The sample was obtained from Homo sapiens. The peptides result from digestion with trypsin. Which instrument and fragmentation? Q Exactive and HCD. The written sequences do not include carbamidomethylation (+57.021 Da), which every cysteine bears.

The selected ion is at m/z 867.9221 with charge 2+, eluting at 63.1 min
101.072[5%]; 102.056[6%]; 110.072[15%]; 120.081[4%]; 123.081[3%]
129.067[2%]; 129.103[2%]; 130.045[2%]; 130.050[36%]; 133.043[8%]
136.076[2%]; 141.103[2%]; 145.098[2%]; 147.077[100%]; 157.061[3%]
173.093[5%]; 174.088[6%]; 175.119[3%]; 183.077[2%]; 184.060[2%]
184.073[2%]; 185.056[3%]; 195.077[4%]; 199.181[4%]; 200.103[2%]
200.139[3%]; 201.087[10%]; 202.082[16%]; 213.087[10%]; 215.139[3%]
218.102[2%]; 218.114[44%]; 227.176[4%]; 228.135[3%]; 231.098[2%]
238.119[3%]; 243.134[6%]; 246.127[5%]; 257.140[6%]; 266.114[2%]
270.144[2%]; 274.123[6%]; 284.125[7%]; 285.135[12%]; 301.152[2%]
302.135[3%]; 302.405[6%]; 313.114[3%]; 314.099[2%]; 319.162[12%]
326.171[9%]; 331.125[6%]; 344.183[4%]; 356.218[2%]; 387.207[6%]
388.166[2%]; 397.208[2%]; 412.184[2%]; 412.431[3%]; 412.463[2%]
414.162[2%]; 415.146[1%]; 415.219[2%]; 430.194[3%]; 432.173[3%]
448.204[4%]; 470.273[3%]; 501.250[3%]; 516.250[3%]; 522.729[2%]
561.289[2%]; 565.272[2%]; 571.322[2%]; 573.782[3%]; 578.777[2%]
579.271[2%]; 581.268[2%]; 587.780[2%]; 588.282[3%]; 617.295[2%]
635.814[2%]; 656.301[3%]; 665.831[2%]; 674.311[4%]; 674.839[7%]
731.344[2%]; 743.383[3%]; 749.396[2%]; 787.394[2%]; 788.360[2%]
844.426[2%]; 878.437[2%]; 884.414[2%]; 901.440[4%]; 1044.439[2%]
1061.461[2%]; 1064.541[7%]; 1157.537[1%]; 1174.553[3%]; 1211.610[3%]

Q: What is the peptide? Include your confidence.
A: NSETK(+114.04)NLCLLETAQ
Reliability: confident

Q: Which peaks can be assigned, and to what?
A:
101.072 Imm-Q
102.056 Imm-E
129.067 y1-H2O
130.050 y1-NH3
133.043 Imm-C(cam)
145.098 internal-TA-CO
147.077 y1
173.093 internal-TA
174.088 a2
184.073 b2-H2O
185.056 b2-NH3
199.181 internal-LL-CO
200.103 y2-H2O
200.139 internal-NL-CO
201.087 y2-NH3
202.082 b2
213.087 internal-ET-H2O
215.139 internal-LE-CO
218.114 y2
227.176 internal-LL
228.135 internal-NL
231.098 internal-ET
243.134 internal-LE
246.127 internal-LC-CO
274.123 internal-LC
301.152 y3-H2O
302.135 y3-NH3
313.114 b3-H2O
314.099 b3-NH3
319.162 y3
326.171 internal-LET-H2O
331.125 b3
344.183 internal-LET
356.218 internal-LLE
387.207 internal-LCL
388.166 internal-NLC
414.162 b4-H2O
415.146 b4-NH3
415.219 internal-LETA
430.194 y4-H2O
432.173 b4
448.204 y4
470.273 internal-K(+114.04)NL
501.250 internal-NLCL
516.250 internal-CLLE
522.729 b8-NH3^2
561.289 y5
571.322 internal-TK(+114.04)NL
578.777 b9-H2O^2
579.271 b9-NH3^2
587.780 b9^2
588.282 b9^2+i
635.814 b10-NH3^2
656.301 b5-H2O
674.311 b5
788.360 b6
884.414 b7-NH3
901.440 b7
1044.439 b8-NH3
1061.461 b8
1157.537 b9-NH3
1174.553 b9

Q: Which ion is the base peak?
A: You are looking at y1 at m/z 147.077, which corresponds to the last residue (Q), charge 1+.